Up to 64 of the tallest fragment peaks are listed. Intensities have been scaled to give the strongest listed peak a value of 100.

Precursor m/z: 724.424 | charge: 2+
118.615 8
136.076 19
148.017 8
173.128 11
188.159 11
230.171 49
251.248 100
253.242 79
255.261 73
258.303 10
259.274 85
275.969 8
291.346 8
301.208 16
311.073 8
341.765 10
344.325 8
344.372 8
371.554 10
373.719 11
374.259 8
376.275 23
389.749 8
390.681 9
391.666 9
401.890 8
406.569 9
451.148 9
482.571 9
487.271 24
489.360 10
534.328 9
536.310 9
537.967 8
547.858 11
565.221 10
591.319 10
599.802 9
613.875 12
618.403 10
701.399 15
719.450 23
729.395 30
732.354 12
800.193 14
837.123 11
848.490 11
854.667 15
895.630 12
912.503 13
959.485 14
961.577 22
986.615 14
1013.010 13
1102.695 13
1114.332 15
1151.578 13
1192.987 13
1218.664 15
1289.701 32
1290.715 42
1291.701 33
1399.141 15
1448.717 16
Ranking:
* (tmt)-AADLETELK(tmt), probability 99%
PTMs: a TMT 6/10/11-plex tag on the N-terminus and a TMT 6/10/11-plex tag on K9
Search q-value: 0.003
Source protein: Pre-mRNA-processing factor 6 (MGAL_10B034149, A0A8B6GAM7)
Position in protein: 47-55
Taxon: Mytilus galloprovincialis
Measured neutral mass: 1446.833 Da
Order not fixed by the main ion series: A2-D3
Peak annotations:
y1	376.275
y2	489.360
y3	618.403
y4	719.450
y5	848.490
y6	961.577
b1	301.208
b3	487.271
b5	729.395
b7	959.485
a5	701.399
whole tag	230.171

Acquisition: Biological source: Mytilus galloprovincialis. Sample conditions: run type: fraction series; material: gills; mixed conditions: control, solvent control (acetone) and TDCPP 10 µg/L at 7 and 28 days; extract: high pH reversed-phase peptide fraction; fraction: fraction 2. Peptides were generated by digestion with trypsin. Instrument = LTQ Orbitrap Elite.